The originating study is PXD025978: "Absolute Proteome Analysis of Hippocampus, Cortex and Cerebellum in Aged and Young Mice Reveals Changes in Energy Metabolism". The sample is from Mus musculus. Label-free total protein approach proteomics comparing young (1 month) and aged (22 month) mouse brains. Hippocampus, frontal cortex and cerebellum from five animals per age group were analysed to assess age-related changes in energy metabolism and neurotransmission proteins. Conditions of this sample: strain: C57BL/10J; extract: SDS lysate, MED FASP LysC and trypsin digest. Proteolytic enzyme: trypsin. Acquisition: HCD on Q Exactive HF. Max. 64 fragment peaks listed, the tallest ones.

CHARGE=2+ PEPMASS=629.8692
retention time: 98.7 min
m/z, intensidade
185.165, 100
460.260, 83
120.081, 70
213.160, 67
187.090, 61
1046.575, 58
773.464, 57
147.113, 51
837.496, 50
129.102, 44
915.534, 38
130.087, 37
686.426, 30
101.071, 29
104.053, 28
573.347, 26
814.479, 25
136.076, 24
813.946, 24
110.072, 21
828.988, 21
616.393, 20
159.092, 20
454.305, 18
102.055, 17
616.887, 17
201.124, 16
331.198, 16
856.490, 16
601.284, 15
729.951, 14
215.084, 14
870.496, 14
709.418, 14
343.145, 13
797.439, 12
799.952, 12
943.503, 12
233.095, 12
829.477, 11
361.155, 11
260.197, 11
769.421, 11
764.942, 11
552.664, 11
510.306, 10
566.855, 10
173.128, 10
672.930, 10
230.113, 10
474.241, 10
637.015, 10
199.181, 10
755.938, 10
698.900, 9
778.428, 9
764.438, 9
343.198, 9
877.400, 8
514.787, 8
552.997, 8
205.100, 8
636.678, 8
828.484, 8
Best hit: VIMTQILPCIK (0.99)
Mods: none
Molecular formula: C57H103N13O14S2
Calculated mass: 1257.7189 Da
Share of listed intensity explained: 46%
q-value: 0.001
Protein match: Serine/threonine-protein phosphatase 2A 65 kDa regulatory subunit A alpha isoform (Ppp2r1a, Q76MZ3)
Position in protein: 321-331
Organism: Mus musculus
Precursor neutral mass: 1257.724 Da
Specificity: one end was not made by the enzyme
Fragment assignments: 147.11 -> y(1) | 260.20 -> y(2) | 460.26 -> y(4) | 573.35 -> y(5) | 686.43 -> y(6) | 814.48 -> y(7) | 915.53 -> y(8) | 1046.58 -> y(9) | 213.16 -> b(2) | 129.10 -> y(1)-18 | 130.09 -> y(1)-17 | 514.79 -> y(9)-18(2+) | 185.17 -> a(2) | 343.15 -> MTQ-18 internal | 343.20 -> TQI internal | 361.16 -> MTQ internal | 474.24 -> IMTQ internal | 101.07 -> Q immonium | 104.05 -> M immonium